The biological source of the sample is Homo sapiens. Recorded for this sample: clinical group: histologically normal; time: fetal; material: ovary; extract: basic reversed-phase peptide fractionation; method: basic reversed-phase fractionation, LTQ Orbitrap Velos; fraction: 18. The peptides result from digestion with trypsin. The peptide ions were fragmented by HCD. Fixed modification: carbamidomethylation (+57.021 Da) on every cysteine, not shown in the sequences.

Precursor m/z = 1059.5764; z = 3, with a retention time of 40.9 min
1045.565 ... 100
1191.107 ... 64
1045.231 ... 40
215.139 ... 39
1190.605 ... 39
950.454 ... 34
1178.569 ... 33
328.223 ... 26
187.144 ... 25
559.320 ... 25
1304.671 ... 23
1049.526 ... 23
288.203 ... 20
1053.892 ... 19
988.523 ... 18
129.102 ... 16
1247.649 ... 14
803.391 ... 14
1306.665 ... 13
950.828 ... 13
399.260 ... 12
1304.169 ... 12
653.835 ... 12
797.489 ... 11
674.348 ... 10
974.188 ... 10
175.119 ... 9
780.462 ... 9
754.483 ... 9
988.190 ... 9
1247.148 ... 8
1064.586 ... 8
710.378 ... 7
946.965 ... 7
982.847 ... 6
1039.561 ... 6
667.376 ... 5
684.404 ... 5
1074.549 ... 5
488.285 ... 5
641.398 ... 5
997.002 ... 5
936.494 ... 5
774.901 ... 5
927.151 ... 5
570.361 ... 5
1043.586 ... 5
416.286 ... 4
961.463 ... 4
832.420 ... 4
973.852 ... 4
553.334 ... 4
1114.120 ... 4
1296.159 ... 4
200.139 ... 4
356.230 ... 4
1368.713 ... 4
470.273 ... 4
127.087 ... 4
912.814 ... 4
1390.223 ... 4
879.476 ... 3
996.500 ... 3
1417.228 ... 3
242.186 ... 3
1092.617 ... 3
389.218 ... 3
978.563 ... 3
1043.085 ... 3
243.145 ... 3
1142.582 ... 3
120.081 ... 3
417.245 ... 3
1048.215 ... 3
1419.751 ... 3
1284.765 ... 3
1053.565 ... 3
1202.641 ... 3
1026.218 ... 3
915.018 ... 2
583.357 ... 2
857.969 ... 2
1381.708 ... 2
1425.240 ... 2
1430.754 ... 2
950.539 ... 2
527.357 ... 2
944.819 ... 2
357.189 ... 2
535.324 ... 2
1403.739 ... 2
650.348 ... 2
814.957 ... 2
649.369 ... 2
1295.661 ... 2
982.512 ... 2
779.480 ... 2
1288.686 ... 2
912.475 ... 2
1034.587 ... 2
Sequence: TLLAK[Carbamyl]NLPYKVTQDELKEVFEDAAEIR
Conf.: confident
Lower-ranked matches: none in contention
Mass error: +9.7 ppm | Explained intensity: 67% | Organism: Homo sapiens | Observed mass: 3175.707 Da | Residues whose order the peaks leave open: T1-L2, P8-K10, T12-Q13
Peak annotations: {"y1+ +R": 175.119, "y2+ +I": 288.203, "y3+ +E": 417.245, "y4+ +A": 488.285, "y5+ +A": 559.320, "y6+ +D": 674.348, "y7+ +E": 803.391, "y8+ +F": 950.454, "y9+ +V": 1049.526, "y10+ +E": 1178.569, "y11+ +K": 1306.665, "y11++": 653.835, "y12+ +L": 1419.751, "y12++": 710.378, "y13++ +E": 774.901, "y14++ +D": 832.420, "y16++ +TQ": 946.965, "y17++ +V": 996.500, "y20++ +PYK": 1190.605, "y21++ +L": 1247.148, "y22++ +N": 1304.169, "y24++ +AK[Carbamyl]": 1425.240, "y25+++ +L": 988.190, "b2+ +TL": 215.139, "b3+ +L": 328.223, "b4+ +A": 399.260, "b5+ +K[Carbamyl]": 570.361, "b6+ +N": 684.404, "b7+ +L": 797.489, "b11+": 1284.765, "b14++ +TQD": 814.957, "b15++ +E": 879.476, "b18++ +LKE": 1064.586, "b19++ +V": 1114.120, "y4-H2O+": 470.273, "y22-NH3++": 1295.661, "b5-NH3+": 553.334, "b6-NH3+": 667.376, "b7-H2O+": 779.480, "b7-NH3+": 780.462, "a2+": 187.144, "precursor-H2O+++": 1053.565, "precursor-NH3+++": 1053.892, "internal LK": 242.186, "internal AK[Carbamyl]": 243.145, "internal LAK[Carbamyl]": 356.230, "internal AK[Carbamyl]N": 357.189, "internal PYK": 389.218, "Imm-F": 120.081, "y25+++ isotope": 988.523, "y17++ isotope": 997.002, "y20++ isotope": 1191.107, "y21++ isotope": 1247.649, "y22-NH3++ isotope": 1296.159, "y22++ isotope": 1304.671}